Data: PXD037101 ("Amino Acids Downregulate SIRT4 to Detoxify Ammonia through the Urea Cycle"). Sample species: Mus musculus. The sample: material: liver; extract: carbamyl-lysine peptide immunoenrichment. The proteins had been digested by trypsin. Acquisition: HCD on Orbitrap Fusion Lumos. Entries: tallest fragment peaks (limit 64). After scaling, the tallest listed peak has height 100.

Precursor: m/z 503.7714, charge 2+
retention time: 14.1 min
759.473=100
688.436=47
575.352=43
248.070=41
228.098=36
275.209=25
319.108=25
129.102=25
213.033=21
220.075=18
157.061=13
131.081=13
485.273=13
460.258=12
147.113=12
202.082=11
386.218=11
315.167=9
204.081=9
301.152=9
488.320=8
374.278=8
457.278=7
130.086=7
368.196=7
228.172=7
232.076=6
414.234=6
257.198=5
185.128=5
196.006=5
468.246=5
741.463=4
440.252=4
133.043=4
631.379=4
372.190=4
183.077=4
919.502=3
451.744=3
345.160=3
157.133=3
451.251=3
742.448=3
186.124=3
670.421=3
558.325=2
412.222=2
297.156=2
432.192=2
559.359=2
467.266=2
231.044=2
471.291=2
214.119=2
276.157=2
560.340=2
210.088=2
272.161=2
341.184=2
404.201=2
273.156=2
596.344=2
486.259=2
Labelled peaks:
- 759.47: y7
- 688.44: y6
- 575.35: y5
- 248.07: b2
- 275.21: y2
- 319.11: b3
- 129.10: y1-H2O
- 220.08: a2
- 460.26: y8++
- 147.11: y1
- 202.08: internal-SN
- 315.17: internal-LSN
- 204.08: internal-C[Carbamidomethyl]A-CO
- 301.15: internal-SNV
- 488.32: y4
- 374.28: y3
- 130.09: y1-NH3
- 228.17: internal-VK
- 232.08: internal-C[Carbamidomethyl]A
- 414.23: internal-LSNV
- 257.20: y2-H2O
- 185.13: internal-AL
- 741.46: y7-H2O
- 133.04: imm(C(cam))
- 919.50: y8
- 451.74: y8-NH3++
- 345.16: internal-C[Carbamidomethyl]AL
- 157.13: internal-AL-CO
- 451.25: y8-H2O++
- 742.45: y7-NH3
- 186.12: internal-NV-CO
- 670.42: y6-H2O
- 558.33: y5-NH3
- 297.16: internal-LSN-H2O
- 432.19: b4
- 471.29: y4-NH3
- 214.12: internal-NV
- 272.16: internal-ALS
Best candidate: SC[Carbamidomethyl]ALSNVKK, confident, 99%
Calculated mass: 1005.5277 Da
Precursor mass error: +0.5 ppm
Bonds covered: 8 of 8
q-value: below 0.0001
Source protein: Cytosolic 10-formyltetrahydrofolate dehydrogenase (Aldh1l1, Q8R0Y6)
Organism: Mus musculus
Residues the ladder does not order: none